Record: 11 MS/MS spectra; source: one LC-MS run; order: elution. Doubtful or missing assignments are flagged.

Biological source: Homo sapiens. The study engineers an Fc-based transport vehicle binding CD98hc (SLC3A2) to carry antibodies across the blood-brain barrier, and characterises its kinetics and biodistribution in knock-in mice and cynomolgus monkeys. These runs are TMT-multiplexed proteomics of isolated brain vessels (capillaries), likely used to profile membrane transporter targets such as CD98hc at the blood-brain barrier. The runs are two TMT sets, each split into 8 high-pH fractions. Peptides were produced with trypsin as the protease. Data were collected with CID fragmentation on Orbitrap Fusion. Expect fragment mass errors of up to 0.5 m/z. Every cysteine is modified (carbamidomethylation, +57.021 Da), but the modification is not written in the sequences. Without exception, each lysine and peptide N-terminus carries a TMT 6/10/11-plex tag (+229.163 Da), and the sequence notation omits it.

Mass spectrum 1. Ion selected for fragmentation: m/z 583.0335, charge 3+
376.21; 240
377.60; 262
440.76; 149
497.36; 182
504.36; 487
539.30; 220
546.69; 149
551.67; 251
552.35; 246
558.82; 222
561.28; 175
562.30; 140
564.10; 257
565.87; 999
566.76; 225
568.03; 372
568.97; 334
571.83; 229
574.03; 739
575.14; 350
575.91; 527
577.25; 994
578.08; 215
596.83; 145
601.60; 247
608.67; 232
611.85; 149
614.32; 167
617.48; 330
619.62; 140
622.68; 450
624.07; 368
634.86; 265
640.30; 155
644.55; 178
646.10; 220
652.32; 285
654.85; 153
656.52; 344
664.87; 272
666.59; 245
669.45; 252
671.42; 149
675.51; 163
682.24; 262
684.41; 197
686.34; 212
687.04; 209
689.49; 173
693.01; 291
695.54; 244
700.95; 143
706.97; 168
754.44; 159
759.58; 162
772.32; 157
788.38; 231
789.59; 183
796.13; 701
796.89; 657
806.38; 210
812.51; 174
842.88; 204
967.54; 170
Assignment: FRHPLLHIQK (near certain)
Calculated monoisotopic mass: 1746.0823 Da
Backbone bonds with an ion: 5 of 9
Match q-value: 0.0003
Taxon: Homo sapiens
Matched peaks:
376.21; 240 [y1]
377.60; 262 [none]
440.76; 149 [b5²⁺]
497.36; 182 [b6²⁺]
504.36; 487 [y2]
539.30; 220 [none]
546.69; 149 [none]
551.67; 251 [none]
552.35; 246 [none]
558.82; 222 [none]
561.28; 175 [none]
562.30; 140 [none]
564.10; 257 [none]
565.87; 999 [b7²⁺]
566.76; 225 [none]
568.03; 372 [none]
568.97; 334 [none]
571.83; 229 [none]
574.03; 739 [none]
575.14; 350 [none]
575.91; 527 [none]
577.25; 994 [prec-H2O³⁺]
578.08; 215 [none]
596.83; 145 [none]
601.60; 247 [none]
608.67; 232 [none]
611.85; 149 [none]
614.32; 167 [none]
617.48; 330 [y3]
619.62; 140 [none]
622.68; 450 [b8²⁺]
624.07; 368 [none]
634.86; 265 [none]
640.30; 155 [none]
644.55; 178 [none]
646.10; 220 [none]
652.32; 285 [none]
654.85; 153 [none]
656.52; 344 [none]
664.87; 272 [none]
666.59; 245 [none]
669.45; 252 [none]
671.42; 149 [none]
675.51; 163 [none]
682.24; 262 [none]
684.41; 197 [none]
686.34; 212 [y9²⁺ or b9²⁺]
687.04; 209 [none]
689.49; 173 [none]
693.01; 291 [none]
695.54; 244 [none]
700.95; 143 [none]
706.97; 168 [none]
754.44; 159 [y4]
759.58; 162 [none]
772.32; 157 [none]
788.38; 231 [none]
789.59; 183 [none]
796.13; 701 [none]
796.89; 657 [none]
806.38; 210 [none]
812.51; 174 [none]
842.88; 204 [none]
967.54; 170 [none]

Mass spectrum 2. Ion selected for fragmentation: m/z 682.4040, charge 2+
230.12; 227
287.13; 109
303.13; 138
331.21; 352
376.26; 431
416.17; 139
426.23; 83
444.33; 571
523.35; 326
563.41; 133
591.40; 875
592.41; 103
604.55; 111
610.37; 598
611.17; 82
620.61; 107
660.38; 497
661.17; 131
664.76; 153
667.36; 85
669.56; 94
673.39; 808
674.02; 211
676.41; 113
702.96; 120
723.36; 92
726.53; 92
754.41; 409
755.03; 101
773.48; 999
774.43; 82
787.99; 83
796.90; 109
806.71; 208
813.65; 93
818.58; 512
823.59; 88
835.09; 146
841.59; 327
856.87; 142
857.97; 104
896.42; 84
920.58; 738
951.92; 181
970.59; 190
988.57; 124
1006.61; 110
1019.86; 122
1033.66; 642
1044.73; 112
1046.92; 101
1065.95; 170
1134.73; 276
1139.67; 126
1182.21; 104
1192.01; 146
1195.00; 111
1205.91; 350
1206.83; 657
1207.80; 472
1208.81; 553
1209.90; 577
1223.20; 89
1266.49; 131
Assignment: TLFYSFK (near certain)
Calculated monoisotopic mass: 1362.7953 Da
Backbone bonds with an ion: 6 of 6
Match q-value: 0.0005
Taxon: Homo sapiens
Matched peaks:
230.12; 227 [none]
287.13; 109 [none]
303.13; 138 [none]
331.21; 352 [b1]
376.26; 431 [y1]
416.17; 139 [none]
426.23; 83 [b2-H2O]
444.33; 571 [b2]
523.35; 326 [y2]
563.41; 133 [a3]
591.40; 875 [b3]
592.41; 103 [none]
604.55; 111 [none]
610.37; 598 [y3]
611.17; 82 [none]
620.61; 107 [none]
660.38; 497 [none]
661.17; 131 [none]
664.76; 153 [none]
667.36; 85 [none]
669.56; 94 [none]
673.39; 808 [prec-H2O²⁺]
674.02; 211 [none]
676.41; 113 [none]
702.96; 120 [none]
723.36; 92 [none]
726.53; 92 [none]
754.41; 409 [b4]
755.03; 101 [none]
773.48; 999 [y4]
774.43; 82 [y4 M+1]
787.99; 83 [none]
796.90; 109 [none]
806.71; 208 [none]
813.65; 93 [none]
818.58; 512 [none]
823.59; 88 [none]
835.09; 146 [none]
841.59; 327 [b5]
856.87; 142 [none]
857.97; 104 [none]
896.42; 84 [none]
920.58; 738 [y5]
951.92; 181 [none]
970.59; 190 [b6-H2O]
988.57; 124 [b6]
1006.61; 110 [none]
1019.86; 122 [none]
1033.66; 642 [y6]
1044.73; 112 [none]
1046.92; 101 [none]
1065.95; 170 [none]
1134.73; 276 [none]
1139.67; 126 [none]
1182.21; 104 [none]
1192.01; 146 [none]
1195.00; 111 [none]
1205.91; 350 [none]
1206.83; 657 [none]
1207.80; 472 [none]
1208.81; 553 [none]
1209.90; 577 [none]
1223.20; 89 [none]
1266.49; 131 [none]

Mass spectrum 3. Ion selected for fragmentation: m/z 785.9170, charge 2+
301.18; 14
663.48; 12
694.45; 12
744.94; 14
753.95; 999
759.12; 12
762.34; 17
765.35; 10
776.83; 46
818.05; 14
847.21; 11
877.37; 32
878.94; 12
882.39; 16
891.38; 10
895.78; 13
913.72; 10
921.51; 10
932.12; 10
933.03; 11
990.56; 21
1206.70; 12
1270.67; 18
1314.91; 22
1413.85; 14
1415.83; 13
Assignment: ASFQTLIQM[Oxidation]MR (toss-up) / ASFQTLIQMM[Oxidation]R (long shot)
These differ only in where the modification sits.
Taxon: Homo sapiens
Matched peaks, taking the likeliest candidate:
301.18; 14 [none]
663.48; 12 [none]
694.45; 12 [none]
744.94; 14 [none]
753.95; 999 [none]
759.12; 12 [none]
762.34; 17 [none]
765.35; 10 [none]
776.83; 46 [prec-H2O²⁺]
818.05; 14 [none]
847.21; 11 [none]
877.37; 32 [b6]
878.94; 12 [none]
882.39; 16 [none]
891.38; 10 [none]
895.78; 13 [none]
913.72; 10 [none]
921.51; 10 [none]
932.12; 10 [none]
933.03; 11 [none]
990.56; 21 [b7]
1206.70; 12 [none]
1270.67; 18 [none]
1314.91; 22 [none]
1413.85; 14 [none]
1415.83; 13 [none]

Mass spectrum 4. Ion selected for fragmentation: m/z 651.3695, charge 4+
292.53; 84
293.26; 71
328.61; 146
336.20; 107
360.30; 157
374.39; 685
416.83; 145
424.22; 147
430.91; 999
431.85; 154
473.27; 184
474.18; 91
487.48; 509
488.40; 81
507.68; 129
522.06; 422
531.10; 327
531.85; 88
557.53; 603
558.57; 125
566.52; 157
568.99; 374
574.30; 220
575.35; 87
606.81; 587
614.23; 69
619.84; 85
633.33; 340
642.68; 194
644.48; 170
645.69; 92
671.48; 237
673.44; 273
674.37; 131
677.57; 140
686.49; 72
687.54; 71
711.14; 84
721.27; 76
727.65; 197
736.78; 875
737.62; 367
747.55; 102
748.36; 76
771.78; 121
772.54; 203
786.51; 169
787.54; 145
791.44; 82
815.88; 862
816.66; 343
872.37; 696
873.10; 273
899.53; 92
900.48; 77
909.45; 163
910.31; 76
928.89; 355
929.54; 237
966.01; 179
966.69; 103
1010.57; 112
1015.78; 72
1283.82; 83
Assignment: GHCYLLSAPGPHALLLVTQLGR (near certain)
Calculated monoisotopic mass: 2601.4416 Da
Backbone bonds with an ion: 13 of 21
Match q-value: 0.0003
Taxon: Homo sapiens
Matched peaks:
292.53; 84 [none]
293.26; 71 [none]
328.61; 146 [none]
336.20; 107 [none]
360.30; 157 [none]
374.39; 685 [b4²⁺]
416.83; 145 [none]
424.22; 147 [b2]
430.91; 999 [b5²⁺]
431.85; 154 [none]
473.27; 184 [y4]
474.18; 91 [none]
487.48; 509 [b6²⁺]
488.40; 81 [none]
507.68; 129 [none]
522.06; 422 [none]
531.10; 327 [b13³⁺ or b7²⁺]
531.85; 88 [none]
557.53; 603 [none]
558.57; 125 [none]
566.52; 157 [b8²⁺]
568.99; 374 [b14³⁺]
574.30; 220 [y5]
575.35; 87 [y5 M+1]
606.81; 587 [none]
614.23; 69 [none]
619.84; 85 [none]
633.33; 340 [none]
642.68; 194 [none]
644.48; 170 [none]
645.69; 92 [none]
671.48; 237 [none]
673.44; 273 [y6]
674.37; 131 [y6 M+1]
677.57; 140 [none]
686.49; 72 [none]
687.54; 71 [none]
711.14; 84 [none]
721.27; 76 [none]
727.65; 197 [none]
736.78; 875 [y14²⁺]
737.62; 367 [none]
747.55; 102 [none]
748.36; 76 [none]
771.78; 121 [y15²⁺]
772.54; 203 [none]
786.51; 169 [y7]
787.54; 145 [none]
791.44; 82 [b20³⁺]
815.88; 862 [y16²⁺]
816.66; 343 [none]
872.37; 696 [y17²⁺]
873.10; 273 [none]
899.53; 92 [y8]
900.48; 77 [none]
909.45; 163 [b15²⁺]
910.31; 76 [none]
928.89; 355 [y18²⁺]
929.54; 237 [none]
966.01; 179 [b16²⁺]
966.69; 103 [none]
1010.57; 112 [y19²⁺]
1015.78; 72 [none]
1283.82; 83 [none]

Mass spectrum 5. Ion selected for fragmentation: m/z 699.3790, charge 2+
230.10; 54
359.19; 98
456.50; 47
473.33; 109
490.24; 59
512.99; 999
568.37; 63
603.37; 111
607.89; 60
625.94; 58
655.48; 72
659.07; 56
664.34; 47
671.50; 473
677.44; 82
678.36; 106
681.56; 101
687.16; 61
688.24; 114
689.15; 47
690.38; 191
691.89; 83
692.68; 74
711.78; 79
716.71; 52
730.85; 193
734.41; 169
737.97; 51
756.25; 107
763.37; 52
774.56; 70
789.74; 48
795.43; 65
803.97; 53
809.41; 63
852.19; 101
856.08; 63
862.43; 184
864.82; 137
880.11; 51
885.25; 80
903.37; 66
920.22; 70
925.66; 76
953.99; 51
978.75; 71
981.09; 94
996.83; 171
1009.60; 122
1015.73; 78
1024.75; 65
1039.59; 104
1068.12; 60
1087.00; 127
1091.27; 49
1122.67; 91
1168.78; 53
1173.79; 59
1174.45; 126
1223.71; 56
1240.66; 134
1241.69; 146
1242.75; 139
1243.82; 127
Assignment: EMIMQFITR (very likely)
Calculated monoisotopic mass: 1396.7410 Da
Backbone bonds with an ion: 8 of 8
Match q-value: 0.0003
Taxon: Homo sapiens
Matched peaks:
230.10; 54 [none]
359.19; 98 [b1]
456.50; 47 [none]
473.33; 109 [none]
490.24; 59 [b2]
512.99; 999 [none]
568.37; 63 [none]
603.37; 111 [b3]
607.89; 60 [none]
625.94; 58 [none]
655.48; 72 [none]
659.07; 56 [none]
664.34; 47 [y5]
671.50; 473 [none]
677.44; 82 [none]
678.36; 106 [none]
681.56; 101 [none]
687.16; 61 [none]
688.24; 114 [none]
689.15; 47 [none]
690.38; 191 [prec-H2O²⁺]
691.89; 83 [none]
692.68; 74 [none]
711.78; 79 [none]
716.71; 52 [none]
730.85; 193 [none]
734.41; 169 [b4]
737.97; 51 [none]
756.25; 107 [none]
763.37; 52 [none]
774.56; 70 [none]
789.74; 48 [none]
795.43; 65 [y6]
803.97; 53 [none]
809.41; 63 [none]
852.19; 101 [none]
856.08; 63 [none]
862.43; 184 [b5]
864.82; 137 [none]
880.11; 51 [none]
885.25; 80 [none]
903.37; 66 [none]
920.22; 70 [none]
925.66; 76 [none]
953.99; 51 [none]
978.75; 71 [none]
981.09; 94 [none]
996.83; 171 [none]
1009.60; 122 [b6]
1015.73; 78 [none]
1024.75; 65 [none]
1039.59; 104 [y8]
1068.12; 60 [none]
1087.00; 127 [none]
1091.27; 49 [none]
1122.67; 91 [b7]
1168.78; 53 [none]
1173.79; 59 [none]
1174.45; 126 [none]
1223.71; 56 [b8]
1240.66; 134 [none]
1241.69; 146 [none]
1242.75; 139 [none]
1243.82; 127 [none]

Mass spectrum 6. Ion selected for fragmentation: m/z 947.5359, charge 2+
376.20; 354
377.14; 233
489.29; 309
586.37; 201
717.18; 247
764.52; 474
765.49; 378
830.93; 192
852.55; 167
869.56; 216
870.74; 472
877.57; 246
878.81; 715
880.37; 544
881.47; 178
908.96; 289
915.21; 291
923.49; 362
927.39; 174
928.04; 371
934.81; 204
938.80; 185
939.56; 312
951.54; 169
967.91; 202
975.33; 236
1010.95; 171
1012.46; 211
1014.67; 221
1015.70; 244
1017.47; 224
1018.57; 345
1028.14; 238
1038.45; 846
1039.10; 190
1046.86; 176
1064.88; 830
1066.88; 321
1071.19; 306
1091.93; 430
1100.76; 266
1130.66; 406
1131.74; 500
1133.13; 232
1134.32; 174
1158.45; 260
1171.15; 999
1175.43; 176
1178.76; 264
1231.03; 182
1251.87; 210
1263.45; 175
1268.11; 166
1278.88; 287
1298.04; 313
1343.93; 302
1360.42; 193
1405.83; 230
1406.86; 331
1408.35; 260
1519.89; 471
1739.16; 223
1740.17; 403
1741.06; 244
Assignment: LENMYHLFQLK (very likely)
Calculated monoisotopic mass: 1893.0588 Da
Backbone bonds with an ion: 7 of 10
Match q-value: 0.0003
Taxon: Homo sapiens
Matched peaks:
376.20; 354 [y1]
377.14; 233 [none]
489.29; 309 [y2]
586.37; 201 [b3]
717.18; 247 [b4]
764.52; 474 [y4]
765.49; 378 [none]
830.93; 192 [none]
852.55; 167 [none]
869.56; 216 [none]
870.74; 472 [none]
877.57; 246 [y5]
878.81; 715 [none]
880.37; 544 [b5]
881.47; 178 [b5 M+1]
908.96; 289 [none]
915.21; 291 [none]
923.49; 362 [none]
927.39; 174 [none]
928.04; 371 [none]
934.81; 204 [none]
938.80; 185 [prec-H2O²⁺]
939.56; 312 [none]
951.54; 169 [none]
967.91; 202 [none]
975.33; 236 [none]
1010.95; 171 [none]
1012.46; 211 [none]
1014.67; 221 [y6]
1015.70; 244 [none]
1017.47; 224 [b6]
1018.57; 345 [none]
1028.14; 238 [none]
1038.45; 846 [none]
1039.10; 190 [none]
1046.86; 176 [none]
1064.88; 830 [none]
1066.88; 321 [none]
1071.19; 306 [none]
1091.93; 430 [none]
1100.76; 266 [none]
1130.66; 406 [b7]
1131.74; 500 [none]
1133.13; 232 [none]
1134.32; 174 [none]
1158.45; 260 [none]
1171.15; 999 [none]
1175.43; 176 [none]
1178.76; 264 [none]
1231.03; 182 [none]
1251.87; 210 [none]
1263.45; 175 [none]
1268.11; 166 [none]
1278.88; 287 [none]
1298.04; 313 [none]
1343.93; 302 [none]
1360.42; 193 [none]
1405.83; 230 [none]
1406.86; 331 [none]
1408.35; 260 [none]
1519.89; 471 [none]
1739.16; 223 [none]
1740.17; 403 [none]
1741.06; 244 [none]

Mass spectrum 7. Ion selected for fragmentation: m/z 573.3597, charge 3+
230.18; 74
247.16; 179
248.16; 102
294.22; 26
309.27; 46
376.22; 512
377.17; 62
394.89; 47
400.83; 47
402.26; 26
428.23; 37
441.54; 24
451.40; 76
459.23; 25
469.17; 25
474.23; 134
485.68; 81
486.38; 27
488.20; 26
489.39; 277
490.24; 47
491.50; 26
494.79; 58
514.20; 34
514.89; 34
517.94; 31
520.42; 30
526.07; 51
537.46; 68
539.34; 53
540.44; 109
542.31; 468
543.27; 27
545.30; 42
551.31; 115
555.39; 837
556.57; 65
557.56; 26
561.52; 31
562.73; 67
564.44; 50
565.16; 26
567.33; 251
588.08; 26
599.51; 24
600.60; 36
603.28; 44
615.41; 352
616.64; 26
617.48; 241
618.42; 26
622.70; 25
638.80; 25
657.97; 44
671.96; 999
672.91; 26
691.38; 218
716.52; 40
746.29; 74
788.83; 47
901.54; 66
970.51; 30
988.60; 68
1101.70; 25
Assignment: SQVFPLSLQLK (near certain)
Calculated monoisotopic mass: 1717.0544 Da
Backbone bonds with an ion: 8 of 10
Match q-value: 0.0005
Taxon: Homo sapiens
Matched peaks:
230.18; 74 [none]
247.16; 179 [none]
248.16; 102 [none]
294.22; 26 [none]
309.27; 46 [y3²⁺]
376.22; 512 [y1]
377.17; 62 [y1 M+1]
394.89; 47 [b5²⁺]
400.83; 47 [none]
402.26; 26 [none]
428.23; 37 [b2-NH3]
441.54; 24 [none]
451.40; 76 [b6²⁺]
459.23; 25 [none]
469.17; 25 [none]
474.23; 134 [none]
485.68; 81 [b7-H2O²⁺]
486.38; 27 [none]
488.20; 26 [none]
489.39; 277 [y2]
490.24; 47 [y2 M+1]
491.50; 26 [none]
494.79; 58 [b7²⁺]
514.20; 34 [none]
514.89; 34 [none]
517.94; 31 [none]
520.42; 30 [none]
526.07; 51 [none]
537.46; 68 [none]
539.34; 53 [none]
540.44; 109 [none]
542.31; 468 [b8-H2O²⁺]
543.27; 27 [none]
545.30; 42 [none]
551.31; 115 [b8²⁺]
555.39; 837 [none]
556.57; 65 [none]
557.56; 26 [none]
561.52; 31 [none]
562.73; 67 [none]
564.44; 50 [none]
565.16; 26 [none]
567.33; 251 [prec-H2O³⁺]
588.08; 26 [y8²⁺]
599.51; 24 [none]
600.60; 36 [none]
603.28; 44 [none]
615.41; 352 [b9²⁺]
616.64; 26 [none]
617.48; 241 [y3]
618.42; 26 [y3 M+1]
622.70; 25 [none]
638.80; 25 [none]
657.97; 44 [none]
671.96; 999 [b10²⁺]
672.91; 26 [none]
691.38; 218 [b4]
716.52; 40 [none]
746.29; 74 [none]
788.83; 47 [none]
901.54; 66 [b6]
970.51; 30 [none]
988.60; 68 [b7]
1101.70; 25 [b8]

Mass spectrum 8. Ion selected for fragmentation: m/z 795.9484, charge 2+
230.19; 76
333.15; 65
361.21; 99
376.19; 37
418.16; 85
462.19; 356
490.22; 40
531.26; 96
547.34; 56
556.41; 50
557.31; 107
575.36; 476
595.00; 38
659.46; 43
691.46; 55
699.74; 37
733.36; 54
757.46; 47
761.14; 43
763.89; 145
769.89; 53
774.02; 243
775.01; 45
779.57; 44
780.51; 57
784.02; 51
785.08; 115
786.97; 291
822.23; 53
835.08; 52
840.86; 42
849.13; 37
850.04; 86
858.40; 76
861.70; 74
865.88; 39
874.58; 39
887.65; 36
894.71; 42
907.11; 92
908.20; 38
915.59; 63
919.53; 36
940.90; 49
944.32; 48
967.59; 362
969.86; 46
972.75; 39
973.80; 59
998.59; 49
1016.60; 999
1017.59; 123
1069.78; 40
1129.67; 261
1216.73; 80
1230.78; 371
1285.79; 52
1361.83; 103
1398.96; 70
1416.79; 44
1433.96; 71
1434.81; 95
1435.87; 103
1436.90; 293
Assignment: MTLPWGTLSSLR (near certain)
Calculated monoisotopic mass: 1589.8802 Da
Backbone bonds with an ion: 7 of 11
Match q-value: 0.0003
Taxon: Homo sapiens
Matched peaks:
230.19; 76 [none]
333.15; 65 [a1]
361.21; 99 [b1]
376.19; 37 [none]
418.16; 85 [none]
462.19; 356 [b2 or y4]
490.22; 40 [none]
531.26; 96 [none]
547.34; 56 [a3]
556.41; 50 [none]
557.31; 107 [b3-H2O]
575.36; 476 [y5 or b3]
595.00; 38 [none]
659.46; 43 [y6-NH3]
691.46; 55 [none]
699.74; 37 [none]
733.36; 54 [y7]
757.46; 47 [none]
761.14; 43 [none]
763.89; 145 [none]
769.89; 53 [none]
774.02; 243 [none]
775.01; 45 [none]
779.57; 44 [none]
780.51; 57 [none]
784.02; 51 [none]
785.08; 115 [none]
786.97; 291 [prec-H2O²⁺]
822.23; 53 [none]
835.08; 52 [none]
840.86; 42 [none]
849.13; 37 [none]
850.04; 86 [none]
858.40; 76 [b5]
861.70; 74 [none]
865.88; 39 [none]
874.58; 39 [none]
887.65; 36 [none]
894.71; 42 [none]
907.11; 92 [none]
908.20; 38 [none]
915.59; 63 [b6]
919.53; 36 [y8]
940.90; 49 [none]
944.32; 48 [none]
967.59; 362 [none]
969.86; 46 [none]
972.75; 39 [none]
973.80; 59 [none]
998.59; 49 [none]
1016.60; 999 [y9]
1017.59; 123 [y9 M+1]
1069.78; 40 [none]
1129.67; 261 [y10 or b8]
1216.73; 80 [b9]
1230.78; 371 [y11]
1285.79; 52 [b10-H2O]
1361.83; 103 [none]
1398.96; 70 [none]
1416.79; 44 [b11]
1433.96; 71 [none]
1434.81; 95 [none]
1435.87; 103 [none]
1436.90; 293 [none]

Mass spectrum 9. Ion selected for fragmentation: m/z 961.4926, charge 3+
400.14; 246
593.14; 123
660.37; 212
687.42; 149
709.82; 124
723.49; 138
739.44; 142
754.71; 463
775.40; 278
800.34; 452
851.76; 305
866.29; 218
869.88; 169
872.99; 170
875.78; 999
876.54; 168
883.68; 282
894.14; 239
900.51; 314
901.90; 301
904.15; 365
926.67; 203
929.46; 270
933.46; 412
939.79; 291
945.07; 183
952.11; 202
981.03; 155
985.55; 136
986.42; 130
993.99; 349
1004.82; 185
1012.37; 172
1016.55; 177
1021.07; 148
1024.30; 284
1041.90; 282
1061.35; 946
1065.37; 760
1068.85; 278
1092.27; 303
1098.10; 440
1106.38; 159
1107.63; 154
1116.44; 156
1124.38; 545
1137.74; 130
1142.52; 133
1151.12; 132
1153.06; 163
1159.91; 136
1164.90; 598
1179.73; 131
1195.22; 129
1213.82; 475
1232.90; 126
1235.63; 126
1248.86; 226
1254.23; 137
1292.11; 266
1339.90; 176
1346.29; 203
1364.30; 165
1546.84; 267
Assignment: QQIGNVVNQANLQLFWNM[Oxidation]YNSR (very likely)
Calculated monoisotopic mass: 2881.4496 Da
Backbone bonds with an ion: 4 of 21
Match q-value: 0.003
Taxon: Homo sapiens
Matched peaks:
400.14; 246 [none]
593.14; 123 [none]
660.37; 212 [none]
687.42; 149 [none]
709.82; 124 [none]
723.49; 138 [none]
739.44; 142 [none]
754.71; 463 [b12²⁺]
775.40; 278 [none]
800.34; 452 [y6]
851.76; 305 [none]
866.29; 218 [none]
869.88; 169 [none]
872.99; 170 [none]
875.78; 999 [b14²⁺]
876.54; 168 [none]
883.68; 282 [none]
894.14; 239 [none]
900.51; 314 [none]
901.90; 301 [none]
904.15; 365 [none]
926.67; 203 [none]
929.46; 270 [none]
933.46; 412 [none]
939.79; 291 [none]
945.07; 183 [none]
952.11; 202 [none]
981.03; 155 [none]
985.55; 136 [none]
986.42; 130 [none]
993.99; 349 [none]
1004.82; 185 [none]
1012.37; 172 [none]
1016.55; 177 [none]
1021.07; 148 [none]
1024.30; 284 [none]
1041.90; 282 [none]
1061.35; 946 [none]
1065.37; 760 [none]
1068.85; 278 [none]
1092.27; 303 [none]
1098.10; 440 [none]
1106.38; 159 [none]
1107.63; 154 [none]
1116.44; 156 [y8-NH3]
1124.38; 545 [none]
1137.74; 130 [none]
1142.52; 133 [y19²⁺]
1151.12; 132 [none]
1153.06; 163 [none]
1159.91; 136 [none]
1164.90; 598 [none]
1179.73; 131 [none]
1195.22; 129 [none]
1213.82; 475 [none]
1232.90; 126 [none]
1235.63; 126 [none]
1248.86; 226 [none]
1254.23; 137 [b19²⁺ or y21-H2O²⁺]
1292.11; 266 [none]
1339.90; 176 [none]
1346.29; 203 [none]
1364.30; 165 [none]
1546.84; 267 [none]

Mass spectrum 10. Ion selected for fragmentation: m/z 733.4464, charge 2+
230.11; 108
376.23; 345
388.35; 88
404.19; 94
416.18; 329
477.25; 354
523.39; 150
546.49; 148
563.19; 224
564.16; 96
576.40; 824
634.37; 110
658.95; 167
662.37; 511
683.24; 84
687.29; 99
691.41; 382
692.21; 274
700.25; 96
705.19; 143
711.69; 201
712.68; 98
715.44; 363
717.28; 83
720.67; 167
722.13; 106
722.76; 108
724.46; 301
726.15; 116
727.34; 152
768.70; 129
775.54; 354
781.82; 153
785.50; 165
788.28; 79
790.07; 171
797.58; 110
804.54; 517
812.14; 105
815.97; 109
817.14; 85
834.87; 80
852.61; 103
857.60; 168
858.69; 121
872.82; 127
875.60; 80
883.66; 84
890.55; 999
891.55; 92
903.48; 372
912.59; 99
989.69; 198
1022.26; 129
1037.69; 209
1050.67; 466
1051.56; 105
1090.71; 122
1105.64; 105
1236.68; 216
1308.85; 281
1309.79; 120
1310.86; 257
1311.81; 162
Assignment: WFVLDVTK (near certain)
Calculated monoisotopic mass: 1464.8746 Da
Backbone bonds with an ion: 7 of 7
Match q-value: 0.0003
Taxon: Homo sapiens
Matched peaks:
230.11; 108 [none]
376.23; 345 [y1]
388.35; 88 [a1]
404.19; 94 [none]
416.18; 329 [b1]
477.25; 354 [y2]
523.39; 150 [none]
546.49; 148 [none]
563.19; 224 [b2]
564.16; 96 [b2 M+1]
576.40; 824 [y3]
634.37; 110 [a3]
658.95; 167 [none]
662.37; 511 [b3]
683.24; 84 [none]
687.29; 99 [none]
691.41; 382 [y4]
692.21; 274 [none]
700.25; 96 [none]
705.19; 143 [none]
711.69; 201 [none]
712.68; 98 [none]
715.44; 363 [none]
717.28; 83 [none]
720.67; 167 [none]
722.13; 106 [none]
722.76; 108 [none]
724.46; 301 [prec-H2O²⁺]
726.15; 116 [none]
727.34; 152 [none]
768.70; 129 [none]
775.54; 354 [b4]
781.82; 153 [none]
785.50; 165 [none]
788.28; 79 [none]
790.07; 171 [none]
797.58; 110 [none]
804.54; 517 [y5]
812.14; 105 [none]
815.97; 109 [none]
817.14; 85 [none]
834.87; 80 [none]
852.61; 103 [none]
857.60; 168 [none]
858.69; 121 [none]
872.82; 127 [none]
875.60; 80 [none]
883.66; 84 [none]
890.55; 999 [b5]
891.55; 92 [b5 M+1]
903.48; 372 [y6]
912.59; 99 [none]
989.69; 198 [b6]
1022.26; 129 [none]
1037.69; 209 [none]
1050.67; 466 [y7]
1051.56; 105 [y7 M+1]
1090.71; 122 [b7]
1105.64; 105 [none]
1236.68; 216 [none]
1308.85; 281 [none]
1309.79; 120 [none]
1310.86; 257 [none]
1311.81; 162 [none]

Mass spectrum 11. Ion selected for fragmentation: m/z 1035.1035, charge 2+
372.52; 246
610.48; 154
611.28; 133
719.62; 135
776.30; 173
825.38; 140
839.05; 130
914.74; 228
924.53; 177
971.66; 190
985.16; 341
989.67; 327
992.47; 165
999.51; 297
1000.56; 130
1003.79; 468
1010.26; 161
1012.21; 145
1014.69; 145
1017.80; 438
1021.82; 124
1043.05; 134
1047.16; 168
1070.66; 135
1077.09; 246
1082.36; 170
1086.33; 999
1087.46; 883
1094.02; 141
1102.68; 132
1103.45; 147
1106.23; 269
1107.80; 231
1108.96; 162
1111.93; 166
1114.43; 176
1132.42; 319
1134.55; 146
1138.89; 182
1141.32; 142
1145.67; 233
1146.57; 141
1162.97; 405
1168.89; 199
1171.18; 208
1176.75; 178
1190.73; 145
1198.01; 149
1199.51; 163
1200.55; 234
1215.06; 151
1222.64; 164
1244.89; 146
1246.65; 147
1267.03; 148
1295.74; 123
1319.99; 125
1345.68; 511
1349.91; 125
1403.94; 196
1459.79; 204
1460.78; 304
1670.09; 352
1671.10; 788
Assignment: GLPLGSAVSSPVLFSPVGR (very likely)
Calculated monoisotopic mass: 2068.1884 Da
Backbone bonds with an ion: 5 of 18
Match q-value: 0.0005
Taxon: Homo sapiens
Matched peaks:
372.52; 246 [a2]
610.48; 154 [b4]
611.28; 133 [none]
719.62; 135 [none]
776.30; 173 [none]
825.38; 140 [b7]
839.05; 130 [none]
914.74; 228 [none]
924.53; 177 [b8]
971.66; 190 [y9]
985.16; 341 [none]
989.67; 327 [none]
992.47; 165 [none]
999.51; 297 [none]
1000.56; 130 [none]
1003.79; 468 [none]
1010.26; 161 [none]
1012.21; 145 [none]
1014.69; 145 [none]
1017.80; 438 [none]
1021.82; 124 [none]
1043.05; 134 [none]
1047.16; 168 [none]
1070.66; 135 [none]
1077.09; 246 [none]
1082.36; 170 [none]
1086.33; 999 [none]
1087.46; 883 [none]
1094.02; 141 [none]
1102.68; 132 [none]
1103.45; 147 [none]
1106.23; 269 [none]
1107.80; 231 [none]
1108.96; 162 [none]
1111.93; 166 [none]
1114.43; 176 [none]
1132.42; 319 [none]
1134.55; 146 [none]
1138.89; 182 [none]
1141.32; 142 [none]
1145.67; 233 [y11]
1146.57; 141 [y11 M+1]
1162.97; 405 [none]
1168.89; 199 [none]
1171.18; 208 [none]
1176.75; 178 [none]
1190.73; 145 [none]
1198.01; 149 [none]
1199.51; 163 [none]
1200.55; 234 [none]
1215.06; 151 [none]
1222.64; 164 [none]
1244.89; 146 [y12]
1246.65; 147 [none]
1267.03; 148 [none]
1295.74; 123 [none]
1319.99; 125 [none]
1345.68; 511 [none]
1349.91; 125 [none]
1403.94; 196 [none]
1459.79; 204 [y15]
1460.78; 304 [none]
1670.09; 352 [y17]
1671.10; 788 [none]